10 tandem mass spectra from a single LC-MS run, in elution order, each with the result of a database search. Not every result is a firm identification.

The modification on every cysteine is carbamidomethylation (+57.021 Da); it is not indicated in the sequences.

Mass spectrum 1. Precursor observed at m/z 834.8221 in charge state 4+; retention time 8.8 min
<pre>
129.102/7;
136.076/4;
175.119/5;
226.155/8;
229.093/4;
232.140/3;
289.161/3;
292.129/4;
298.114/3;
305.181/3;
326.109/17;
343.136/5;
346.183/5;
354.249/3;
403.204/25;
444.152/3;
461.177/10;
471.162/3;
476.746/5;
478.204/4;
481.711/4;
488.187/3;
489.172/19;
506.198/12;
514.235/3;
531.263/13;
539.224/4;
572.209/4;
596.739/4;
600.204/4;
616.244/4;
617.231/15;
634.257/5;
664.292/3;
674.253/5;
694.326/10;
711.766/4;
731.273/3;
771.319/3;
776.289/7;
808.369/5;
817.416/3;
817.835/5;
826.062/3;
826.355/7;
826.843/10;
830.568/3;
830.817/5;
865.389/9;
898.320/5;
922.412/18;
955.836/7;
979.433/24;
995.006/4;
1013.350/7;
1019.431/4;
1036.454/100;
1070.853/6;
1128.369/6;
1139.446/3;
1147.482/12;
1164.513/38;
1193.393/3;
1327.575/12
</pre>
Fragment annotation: y1 +R 175.119, y7^2 481.711, y8^2 +D 539.224, y9^2 +D 596.739, y11^2 +DD 711.766, y12^2 +E 776.289, y14^2 +ED 898.320, y15^2 +D 955.836, y16^2 +D 1013.350, y17^2 +D 1070.853, y18^2 +D 1128.369, y25^3 995.006, b2 +KP 226.155, b3 +K 354.249, b9^2 476.746, b14^2 771.319, b15-H2O^2 826.843, precursor-NH3^4 830.568, precursor-NH3^4 iso1 830.817
Suggested sequence: KPKPGNQSDEDDDDEDEDDDDEEDERER (confidence 99%)
Bond coverage: 14 of 27
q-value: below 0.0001

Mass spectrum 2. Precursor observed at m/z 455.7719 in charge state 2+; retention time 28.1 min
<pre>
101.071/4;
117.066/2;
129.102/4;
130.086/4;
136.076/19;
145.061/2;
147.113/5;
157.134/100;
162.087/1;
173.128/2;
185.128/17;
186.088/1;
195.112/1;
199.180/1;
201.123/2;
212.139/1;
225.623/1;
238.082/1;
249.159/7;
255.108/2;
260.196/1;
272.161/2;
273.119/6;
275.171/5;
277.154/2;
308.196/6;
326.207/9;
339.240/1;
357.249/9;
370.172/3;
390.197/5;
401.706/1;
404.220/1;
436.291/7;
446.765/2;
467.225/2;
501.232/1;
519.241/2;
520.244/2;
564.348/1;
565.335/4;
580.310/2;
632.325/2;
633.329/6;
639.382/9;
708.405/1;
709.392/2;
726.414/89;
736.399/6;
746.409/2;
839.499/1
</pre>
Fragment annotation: y1 +K 147.113, y2 +L 260.196, y3 +P 357.249, y6 +GQP 639.382, y7 +S 726.414, y8 +L 839.499, b2 +AL 185.128, b3 +S 272.161, y1-H2O 129.102, y1-NH3 130.086, y3-H2O 339.240, y4-H2O 436.291, y5-NH3 565.335, y7-H2O 708.405, y7-NH3 709.392, a2 157.134, precursor-H2O^2 446.765, internal-SG-CO 117.066, internal-SG 145.061, internal-LS-CO 173.128, internal-GQ 186.088, internal-PP 195.112, internal-LS 201.123, internal-SGQ-H2O 255.108, internal-SGQ 273.119, internal-PPL 308.196, internal-SGQP 370.172, immonium Q 101.071
Suggested sequence: ALSGQPPLK (confidence 99%)
Bond coverage: 6 of 8
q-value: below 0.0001

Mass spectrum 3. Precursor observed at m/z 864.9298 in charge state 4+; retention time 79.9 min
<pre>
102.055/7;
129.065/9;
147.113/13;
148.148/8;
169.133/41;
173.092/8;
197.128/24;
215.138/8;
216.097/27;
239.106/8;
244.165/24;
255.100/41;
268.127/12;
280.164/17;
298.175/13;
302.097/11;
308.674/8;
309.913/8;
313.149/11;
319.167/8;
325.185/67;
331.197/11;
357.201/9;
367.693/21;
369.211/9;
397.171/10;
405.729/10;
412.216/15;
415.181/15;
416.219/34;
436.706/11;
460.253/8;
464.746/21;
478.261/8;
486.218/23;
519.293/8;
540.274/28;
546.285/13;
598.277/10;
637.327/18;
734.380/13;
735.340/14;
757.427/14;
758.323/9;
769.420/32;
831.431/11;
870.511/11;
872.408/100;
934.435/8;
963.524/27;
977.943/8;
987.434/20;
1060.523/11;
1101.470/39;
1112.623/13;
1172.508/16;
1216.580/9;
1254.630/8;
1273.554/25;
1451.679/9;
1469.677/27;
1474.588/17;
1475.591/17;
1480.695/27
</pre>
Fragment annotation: y1 +K 147.113, y2 +P 244.165, y3 +S 331.197, y5 +SQ 546.285, y8 +PND 872.408, y8^2 436.706, y9 +D 987.434, y10 +N 1101.470, y11 +A 1172.508, y12 +T 1273.554, y14 +PV 1469.677, y14^2 735.340, y19^2 977.943, y24^2 1216.580, b2 +TN 216.097, b3 +P 313.149, b4 +V 412.216, b5 +Q 540.274, b6 +P 637.327, b7 +P 734.380, b8 +P 831.431, y7-NH3 758.323, y14-H2O 1451.679, internal-PV-CO 169.133, internal-TA 173.092, internal-PV 197.128, internal-PVT-H2O 280.164, internal-PVT 298.175, internal-PVQ 325.185, internal-APVT 369.211, internal-PSTE 415.181, internal-PPPSV 478.261, internal-PSTEA 486.218, internal-PVQPP 519.293, internal-PVTAND 598.277, immonium E 102.055
Suggested sequence: TNPVQPPPPPPPPSVPSTEAPVTANDPNDSQSPK (confidence 99%)
Bond coverage: 19 of 33
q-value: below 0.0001

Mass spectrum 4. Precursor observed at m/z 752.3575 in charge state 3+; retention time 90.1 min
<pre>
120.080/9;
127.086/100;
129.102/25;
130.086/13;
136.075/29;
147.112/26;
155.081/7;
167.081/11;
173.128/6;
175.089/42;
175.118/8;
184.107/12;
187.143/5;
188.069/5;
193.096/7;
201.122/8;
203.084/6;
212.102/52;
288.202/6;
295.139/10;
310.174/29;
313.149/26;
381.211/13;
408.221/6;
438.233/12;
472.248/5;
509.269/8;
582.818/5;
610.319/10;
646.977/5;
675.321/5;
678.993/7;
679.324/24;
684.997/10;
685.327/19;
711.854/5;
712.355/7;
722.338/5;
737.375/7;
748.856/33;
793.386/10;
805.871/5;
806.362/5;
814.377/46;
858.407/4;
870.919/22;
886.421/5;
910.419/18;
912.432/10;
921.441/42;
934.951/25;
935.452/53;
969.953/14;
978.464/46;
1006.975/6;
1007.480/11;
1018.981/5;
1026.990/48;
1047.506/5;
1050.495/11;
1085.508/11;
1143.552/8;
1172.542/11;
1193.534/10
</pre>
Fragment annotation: y1 +K 147.112, y2 +Y 310.174, y3 +A 381.211, y4 +G 438.233, y5 +A 509.269, y6 +T 610.319, y9 +GNE 910.419, y12 +PAD 1193.534, y13^2 +R 675.321, y14^2 +F 748.856, y15^2 +M 814.377, y16^2 +L 870.919, y17^2 +T 921.441, y18^2 +N 978.464, y19^2 +P 1026.990, y19^3 684.997, b2 +AM 203.084, y1-H2O 129.102, y1-NH3 130.086, y7-NH3 722.338, y15-NH3^2 805.871, y17-H2O^2 912.432, y18-NH3^2 969.953, a2 175.089, internal-PN-CO 184.107, internal-PN 212.102, internal-PNT-H2O 295.139, internal-PNT 313.149, immonium F 120.080, immonium Y 136.075, y19^3 iso1 685.327
Suggested sequence: AMPNTLMFRPADGNETAGAYK (confidence 99%)
Bond coverage: 15 of 20
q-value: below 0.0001

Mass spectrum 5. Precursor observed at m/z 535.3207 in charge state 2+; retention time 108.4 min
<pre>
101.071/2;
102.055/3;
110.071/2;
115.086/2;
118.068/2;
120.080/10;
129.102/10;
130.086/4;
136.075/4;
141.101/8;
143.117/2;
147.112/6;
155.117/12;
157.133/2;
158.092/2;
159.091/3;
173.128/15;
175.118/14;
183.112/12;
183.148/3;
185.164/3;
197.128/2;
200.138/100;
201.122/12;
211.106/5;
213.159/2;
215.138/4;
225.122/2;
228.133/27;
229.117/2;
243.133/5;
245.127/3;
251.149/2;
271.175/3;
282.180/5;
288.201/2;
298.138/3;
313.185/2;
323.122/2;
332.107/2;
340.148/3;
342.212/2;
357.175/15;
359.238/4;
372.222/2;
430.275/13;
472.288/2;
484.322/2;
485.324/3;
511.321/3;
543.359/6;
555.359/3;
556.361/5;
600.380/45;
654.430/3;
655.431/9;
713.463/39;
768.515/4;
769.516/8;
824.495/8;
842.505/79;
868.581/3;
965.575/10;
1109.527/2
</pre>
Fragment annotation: y1 +R 175.118, y2 +L 288.201, y3 +A 359.238, y4 +A 430.275, y5 +L 543.359, y6 +G 600.380, y7 +L 713.463, y8 +E 842.505, b2 +NI 228.133, b3 +E 357.175, y1-NH3 158.092, y2-NH3 271.175, y3-NH3 342.212, y8-H2O 824.495, b2-NH3 211.106, b3-NH3 340.148, a2 200.138, internal-IE-CO 215.138, internal-IE-H2O 225.122, internal-IE 243.133, internal-GLAA 313.185, immonium E 102.055
Suggested sequence: NIELGLAALR (confidence 99%)
Bond coverage: 8 of 9
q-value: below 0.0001

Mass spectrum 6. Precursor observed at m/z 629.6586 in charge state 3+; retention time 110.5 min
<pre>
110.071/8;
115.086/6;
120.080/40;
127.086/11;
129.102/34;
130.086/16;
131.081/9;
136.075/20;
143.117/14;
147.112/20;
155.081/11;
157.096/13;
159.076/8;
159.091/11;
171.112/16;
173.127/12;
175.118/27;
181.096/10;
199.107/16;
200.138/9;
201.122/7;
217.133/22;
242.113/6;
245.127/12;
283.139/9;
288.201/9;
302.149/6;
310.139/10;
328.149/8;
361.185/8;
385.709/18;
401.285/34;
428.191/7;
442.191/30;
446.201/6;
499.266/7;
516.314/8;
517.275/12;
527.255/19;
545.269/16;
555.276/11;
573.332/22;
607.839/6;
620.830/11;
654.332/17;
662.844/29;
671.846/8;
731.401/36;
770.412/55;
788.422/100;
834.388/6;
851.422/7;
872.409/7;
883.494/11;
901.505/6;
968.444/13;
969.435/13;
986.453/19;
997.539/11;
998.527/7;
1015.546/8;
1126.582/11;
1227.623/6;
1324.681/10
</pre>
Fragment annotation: y1 +R 175.118, y2 +L 288.201, y3 +L 401.285, y4 +D 516.314, y5 +G 573.332, y7 +TG 731.401, y8 +G 788.422, y9 +L 901.505, y10 +N 1015.546, y13^2 +PTE 671.846, b2 +VG 157.096, b6 545.269, b9 +PTE 872.409, b10 +N 986.453, y8-H2O 770.412, y8-H2O^2 385.709, y9-H2O 883.494, y10-H2O 997.539, y10-NH3 998.527, y11-H2O 1126.582, y12-H2O 1227.623, y13-H2O 1324.681, y13-H2O^2 662.844, b4-H2O 283.139, b6-H2O 527.255, b10-H2O 968.444, b10-NH3 969.435, a2 129.102, a6 517.275, internal-GP-CO 127.086, internal-GT-CO 131.081, internal-LG-CO 143.117, internal-GP 155.081, internal-GT 159.076, internal-LG 171.112, internal-PT-H2O 181.096, internal-PT 199.107, internal-PF-CO 217.133, internal-SGP 242.113, internal-PF 245.127, internal-GPF 302.149, internal-PTE-H2O 310.139, internal-PTE 328.149, internal-PTEN 442.191, internal-PTENL 555.276, immonium F 120.080
Suggested sequence: VGSGPFPTENLGTGGDLLR (confidence 99%)
Bond coverage: 11 of 18
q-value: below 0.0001

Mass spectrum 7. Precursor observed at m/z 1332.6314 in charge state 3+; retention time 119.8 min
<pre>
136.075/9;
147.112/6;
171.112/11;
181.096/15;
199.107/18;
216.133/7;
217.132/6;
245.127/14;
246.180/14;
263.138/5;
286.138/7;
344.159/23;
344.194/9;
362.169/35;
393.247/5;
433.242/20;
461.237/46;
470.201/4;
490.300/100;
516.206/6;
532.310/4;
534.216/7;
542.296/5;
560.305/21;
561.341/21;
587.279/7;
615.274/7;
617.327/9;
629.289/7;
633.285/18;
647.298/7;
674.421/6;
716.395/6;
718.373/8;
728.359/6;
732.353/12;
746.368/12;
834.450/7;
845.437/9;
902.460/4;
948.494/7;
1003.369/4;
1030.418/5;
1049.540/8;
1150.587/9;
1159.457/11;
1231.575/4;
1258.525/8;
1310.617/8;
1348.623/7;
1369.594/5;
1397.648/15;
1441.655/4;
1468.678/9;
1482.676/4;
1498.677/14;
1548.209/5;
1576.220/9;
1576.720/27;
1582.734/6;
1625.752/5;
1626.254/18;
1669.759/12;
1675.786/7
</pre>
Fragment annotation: y1 +K 147.112, y2 +V 246.180, y3 +F 393.247, y4 +P 490.300, y5 +A 561.341, y6 +L 674.421, y7 +C 834.450, y8 +N 948.494, y9 +T 1049.540, y10 +T 1150.587, y11 +C 1310.617, y12 +S 1397.648, y13 +A 1468.678, y14 +N 1582.734, y15 +S 1669.759, y29^2 1576.220, y30^2 +V 1625.752, b3 +GDI 286.138, b6 +PTY 647.298, b7 +V 746.368, b8 +V 845.437, b9 +G 902.460, b6-H2O 629.289, b7-H2O 728.359, a7 718.373, internal-PT-CO 171.112, internal-PT-H2O 181.096, internal-PT 199.107, internal-PF-CO 217.132, internal-PF 245.127, internal-YV 263.138, internal-PTY-H2O 344.159, internal-PFV 344.194, internal-PTY 362.169, internal-PTYV 461.237, internal-PTYVV 560.305, internal-PTYVVG 617.327, immonium Y 136.075, y29^2 iso1 1576.720
Suggested sequence: GDIPTYVVGVNADAYSHDEPIISNASCTTNCLAPFVK (confidence 99%)
Bond coverage: 20 of 36
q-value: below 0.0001

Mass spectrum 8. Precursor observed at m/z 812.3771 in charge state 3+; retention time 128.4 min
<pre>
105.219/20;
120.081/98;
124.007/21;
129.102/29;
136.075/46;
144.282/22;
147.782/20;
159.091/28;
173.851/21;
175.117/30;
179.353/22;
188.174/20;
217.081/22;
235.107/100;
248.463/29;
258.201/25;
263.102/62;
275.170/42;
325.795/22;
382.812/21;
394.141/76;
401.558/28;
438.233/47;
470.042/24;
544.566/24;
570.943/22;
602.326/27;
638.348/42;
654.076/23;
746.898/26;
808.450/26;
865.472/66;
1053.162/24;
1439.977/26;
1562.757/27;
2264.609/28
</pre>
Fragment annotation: y3 +GAK 275.170, y4 +Y 438.233, y6 +SI 638.348, y8 +GI 808.450, y9 +G 865.472, b2 +DF 263.102, b3 +M 394.141, y1-H2O 129.102, a2 235.107, immonium F 120.081, immonium Y 136.075
Suggested sequence: DFMIQGGDFTEGNGTGGISIYGAK (confidence 90%)
Bond coverage: 7 of 23
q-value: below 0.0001

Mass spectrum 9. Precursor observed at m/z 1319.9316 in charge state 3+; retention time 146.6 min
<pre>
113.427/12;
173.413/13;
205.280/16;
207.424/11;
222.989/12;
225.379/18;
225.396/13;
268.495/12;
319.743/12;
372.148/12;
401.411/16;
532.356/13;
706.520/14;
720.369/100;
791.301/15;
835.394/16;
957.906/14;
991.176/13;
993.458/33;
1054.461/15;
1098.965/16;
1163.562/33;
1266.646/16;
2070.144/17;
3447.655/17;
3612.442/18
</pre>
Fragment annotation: y6 720.369, y7 +D 835.394, y9 +SA 993.458, y11 +GL 1163.562, y20-H2O^2 1054.461
Suggested sequence: YLGPFSGESPSYLTGEFPGDYGWDTAGLSADPETFAR (confidence 60%)

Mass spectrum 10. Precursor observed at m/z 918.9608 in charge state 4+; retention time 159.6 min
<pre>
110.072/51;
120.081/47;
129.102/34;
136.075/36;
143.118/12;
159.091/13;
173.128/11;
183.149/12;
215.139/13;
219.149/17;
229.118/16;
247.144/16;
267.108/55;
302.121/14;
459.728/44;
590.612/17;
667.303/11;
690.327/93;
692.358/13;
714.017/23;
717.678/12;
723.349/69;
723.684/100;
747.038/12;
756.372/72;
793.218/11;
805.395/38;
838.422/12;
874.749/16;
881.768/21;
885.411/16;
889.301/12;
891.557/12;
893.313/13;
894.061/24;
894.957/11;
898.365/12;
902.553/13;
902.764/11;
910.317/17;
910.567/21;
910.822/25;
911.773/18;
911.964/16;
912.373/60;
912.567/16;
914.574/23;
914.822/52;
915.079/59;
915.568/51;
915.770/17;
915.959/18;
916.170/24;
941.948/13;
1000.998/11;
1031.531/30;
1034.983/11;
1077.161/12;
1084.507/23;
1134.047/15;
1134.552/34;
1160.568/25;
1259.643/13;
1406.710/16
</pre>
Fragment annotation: y7 692.358, y9^2 +PE 459.728, y10 +L 1031.531, y11 +E 1160.568, y12 +V 1259.643, y13 +F 1406.710, b2 +HE 267.108, b17^2 885.411, b17^3 590.612, b18^2 +L 941.948, b20^2 +GE 1034.983, b20^3 690.327, b21^2 +V 1084.507, b21^3 723.349, b22^2 +V 1134.047, b22^3 756.372, b23^3 +F 805.395, b24^3 +V 838.422, y1-H2O 129.102, internal-TI 215.139, internal-VF-CO 219.149, internal-EV 229.118, internal-VF 247.144, immonium H 110.072, immonium F 120.081, b21^3 iso1 723.684, b22^2 iso1 1134.552
Suggested sequence: HEGSVATIGITDHAQDHLGEVVFVELPEANSSVSK (confidence 90%)
Bond coverage: 11 of 34
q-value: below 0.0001

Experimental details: The study asks how loss of mitochondrial tRNA and ribosomal protein genes has reshaped the mitochondrial translation machinery, by comparing proteomes of purified mitochondria, purified chloroplasts and total leaf tissue across flowering plants with different mitochondrial gene content. Two biological replicates were taken per species and sample type. This subset holds the Arabidopsis thaliana purified chloroplast replicates. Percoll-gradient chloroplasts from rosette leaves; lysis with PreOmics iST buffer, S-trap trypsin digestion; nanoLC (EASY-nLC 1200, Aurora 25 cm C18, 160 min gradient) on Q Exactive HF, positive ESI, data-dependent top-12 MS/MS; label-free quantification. Conditions of this sample: organism: Arabidopsis thaliana; strain: Col-0; material: purified chloroplasts from rosette leaves; time: about 9 weeks after sowing; medium: potting mix, short day (10 h light); extract: PreOmics iST lysis, S-trap tryptic digest. Proteins were proteolysed with trypsin. Which instrument and fragmentation? Q Exactive HF and HCD.